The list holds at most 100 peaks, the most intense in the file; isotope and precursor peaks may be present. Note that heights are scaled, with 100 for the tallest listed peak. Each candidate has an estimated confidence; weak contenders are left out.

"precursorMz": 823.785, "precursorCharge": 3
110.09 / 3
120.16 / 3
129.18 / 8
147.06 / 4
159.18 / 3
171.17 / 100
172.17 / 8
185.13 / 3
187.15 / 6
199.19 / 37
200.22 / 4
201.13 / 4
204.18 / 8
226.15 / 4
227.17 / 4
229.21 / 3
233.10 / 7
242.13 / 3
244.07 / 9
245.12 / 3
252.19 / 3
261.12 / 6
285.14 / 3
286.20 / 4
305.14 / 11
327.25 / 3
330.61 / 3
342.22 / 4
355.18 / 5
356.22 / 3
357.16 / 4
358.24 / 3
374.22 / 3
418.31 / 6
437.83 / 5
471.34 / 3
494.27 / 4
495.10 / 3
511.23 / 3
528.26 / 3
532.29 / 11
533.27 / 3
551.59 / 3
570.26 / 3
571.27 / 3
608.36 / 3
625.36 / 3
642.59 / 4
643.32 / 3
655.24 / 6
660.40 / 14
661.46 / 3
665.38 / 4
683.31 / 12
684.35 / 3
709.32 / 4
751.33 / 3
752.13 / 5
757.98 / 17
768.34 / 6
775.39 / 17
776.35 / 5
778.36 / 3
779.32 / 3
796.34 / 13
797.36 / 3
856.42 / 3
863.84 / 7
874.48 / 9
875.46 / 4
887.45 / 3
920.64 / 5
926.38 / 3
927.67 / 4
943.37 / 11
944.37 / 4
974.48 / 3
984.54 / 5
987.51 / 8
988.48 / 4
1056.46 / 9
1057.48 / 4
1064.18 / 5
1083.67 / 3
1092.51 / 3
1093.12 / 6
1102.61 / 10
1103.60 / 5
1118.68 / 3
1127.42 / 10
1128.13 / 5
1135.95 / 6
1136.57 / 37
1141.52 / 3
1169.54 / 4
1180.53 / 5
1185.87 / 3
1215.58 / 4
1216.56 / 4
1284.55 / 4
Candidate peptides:
1. VVSGGTENHLFLLDLVDKNLTGK (99%)
Modified residues: none
Elemental formula: C110H181N29O35
Monoisotopic mass: 2468.3275 Da
Bond coverage: 15 of 22
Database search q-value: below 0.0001
Annotation:
Imm-H	110.09
Imm-F	120.16
y1-18	129.18
y1	147.06
a2	171.17
y2-17	187.15
b2	199.19
y2	204.18
b3	286.20
y3	305.14
y4	418.31
y5	532.29
y5 iso1	533.27
y6-17	643.32
y6	660.40
y6 iso1	661.46
y21^3	757.98
y7	775.39
y7 iso1	776.35
y8	874.48
y8 iso1	875.46
y16^2	920.64
y9	987.51
y9 iso1	988.48
y19^2	1064.18
y10	1102.61
y10 iso1	1103.60
y21-18^2 or y21-17^2	1127.42
y21^2	1136.57
b11	1141.52

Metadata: Origin (species): Salmonella phage SPN3US. Cells pelleted, boiled in SDS buffer, separated on 12% SDS-PAGE, each lane cut into six slices, reduced (TCEP), alkylated (iodoacetamide), trypsin digested in gel; HPLC-ESI-MS/MS on Orbitrap Fusion Lumos. Experimental condition: material: cells; medium: M9CA medium with glucose. Digestion: trypsin. Spectra from Orbitrap Fusion Lumos. Fragment m/z values are accurate only to about 0.5.